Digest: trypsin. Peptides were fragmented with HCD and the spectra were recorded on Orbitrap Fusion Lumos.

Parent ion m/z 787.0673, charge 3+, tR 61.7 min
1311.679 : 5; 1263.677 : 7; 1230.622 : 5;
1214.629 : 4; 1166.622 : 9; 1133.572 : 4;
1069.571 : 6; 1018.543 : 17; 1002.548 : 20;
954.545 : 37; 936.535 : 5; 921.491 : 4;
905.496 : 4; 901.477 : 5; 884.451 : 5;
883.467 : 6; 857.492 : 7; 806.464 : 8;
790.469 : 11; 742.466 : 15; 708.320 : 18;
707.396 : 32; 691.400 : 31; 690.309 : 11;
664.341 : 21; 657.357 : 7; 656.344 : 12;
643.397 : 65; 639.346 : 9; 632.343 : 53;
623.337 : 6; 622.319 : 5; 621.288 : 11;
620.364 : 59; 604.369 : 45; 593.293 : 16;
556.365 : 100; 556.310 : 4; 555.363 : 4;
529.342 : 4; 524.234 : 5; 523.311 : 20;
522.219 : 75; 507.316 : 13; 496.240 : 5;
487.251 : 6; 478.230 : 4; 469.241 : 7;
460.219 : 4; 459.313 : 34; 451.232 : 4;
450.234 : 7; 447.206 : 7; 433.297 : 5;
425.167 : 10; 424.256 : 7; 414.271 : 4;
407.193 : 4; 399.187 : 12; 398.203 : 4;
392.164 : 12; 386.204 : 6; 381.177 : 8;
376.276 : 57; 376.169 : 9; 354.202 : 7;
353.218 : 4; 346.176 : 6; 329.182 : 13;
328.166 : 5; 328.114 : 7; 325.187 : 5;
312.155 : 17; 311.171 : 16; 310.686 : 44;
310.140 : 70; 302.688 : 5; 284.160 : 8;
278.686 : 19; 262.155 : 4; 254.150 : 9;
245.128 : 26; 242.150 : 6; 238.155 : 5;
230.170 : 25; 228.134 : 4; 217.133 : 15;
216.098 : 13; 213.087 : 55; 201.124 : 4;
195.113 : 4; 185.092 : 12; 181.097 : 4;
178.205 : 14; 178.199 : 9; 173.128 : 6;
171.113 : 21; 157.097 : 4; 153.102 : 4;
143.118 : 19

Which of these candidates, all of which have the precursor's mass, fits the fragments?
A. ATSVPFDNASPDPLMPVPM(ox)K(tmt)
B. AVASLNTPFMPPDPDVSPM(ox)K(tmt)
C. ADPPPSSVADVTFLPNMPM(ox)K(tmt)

Answer: B, AVASLNTPFMPPDPDVSPM(ox)K(tmt).

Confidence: 85%
Next best: AVASLNTPFM(ox)PPDPDVSPMK(tmt), probability 10%
Fragment annotation (best match):
  143.118 a2
  153.102 b2-H2O
  171.113 b2
  230.170 cleaved tag
  242.150 b3
  278.686 y3-CH4SO²⁺
  284.160 int. VSP
  310.140 int. PPD
  310.686 y3²⁺
  311.171 b4-H2O
  312.155 int. PDV
  328.114 int. DPD
  328.166 int. TPF-H2O
  329.182 b4
  346.176 int. TPF
  354.202 y4²⁺
  376.169 int. PFM
  376.276 y1
  386.204 int. ASLN
  399.187 int. PDVS
  407.193 int. PPDP
  424.256 b5-H2O
  425.167 int. PDPD
  459.313 y2-CH4SO
  460.219 int. NTPF
  496.240 int. PDVSP
  522.219 int. PPDPD
  523.311 y2
  524.234 int. PDPDV
  556.310 b6
  556.365 y3-CH4SO
  620.364 y3
  621.288 int. PPDPDV
  632.343 y10-CH4SO²⁺
  639.346 b7-H2O
  643.397 y4-CH4SO
  657.357 b7
  664.341 y10²⁺
  707.396 y4
  742.466 y5-CH4SO
  806.464 y5
  857.492 y6-CH4SO
  883.467 b9-H2O
  884.451 b9-NH3
  901.477 b9
  921.491 y6
  954.545 y7-CH4SO
  1018.543 y7
  1069.571 y8-CH4SO
  1133.572 y8
  1166.622 y9-CH4SO
  1230.622 y9
  1263.677 y10-CH4SO